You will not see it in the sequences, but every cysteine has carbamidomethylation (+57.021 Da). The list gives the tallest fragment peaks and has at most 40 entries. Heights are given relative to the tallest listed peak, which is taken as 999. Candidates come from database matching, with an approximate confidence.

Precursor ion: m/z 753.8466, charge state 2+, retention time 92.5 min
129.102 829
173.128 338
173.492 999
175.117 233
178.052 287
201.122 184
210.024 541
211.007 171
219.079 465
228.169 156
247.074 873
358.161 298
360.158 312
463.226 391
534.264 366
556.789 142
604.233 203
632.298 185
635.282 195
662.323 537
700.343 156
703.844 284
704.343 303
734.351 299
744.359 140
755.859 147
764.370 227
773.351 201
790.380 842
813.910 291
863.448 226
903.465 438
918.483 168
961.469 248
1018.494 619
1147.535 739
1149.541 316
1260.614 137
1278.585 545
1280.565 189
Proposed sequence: DMIEDIQQAGSGSR (0.99)
Modified residues: none | Elemental formula: C59H99N19O25S | Protein match: Caspase-9 (Casp9, Q8C3Q9) | Position in protein: 38-51 | Observed mass: 1505.679 Da | Order taken from the database: D1-M2, G10-S13
Marked peaks: 175.117: y1, 219.079: a2, 247.074: b2, 358.161: int(IED), 360.158: b3, 463.226: y5, 534.264: y6, 604.233: b5, 662.323: y7, 773.351: y8-NH3, 790.380: y8, 903.465: y9, 1018.494: y10, 1147.535: y11, 1260.614: y12
Probably mixed in: VKEGMNIVEAMER/2 at m/z 753.38, with 228.169: b2, 635.282: y5, 734.351: y6, 1149.541: y10, 1278.585: y11

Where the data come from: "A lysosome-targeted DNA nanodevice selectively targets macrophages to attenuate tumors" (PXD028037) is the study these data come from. Sample: Mus musculus. Digestion was done with trypsin. The measurements used Orbitrap Fusion Lumos as the mass spectrometer and HCD for fragmentation.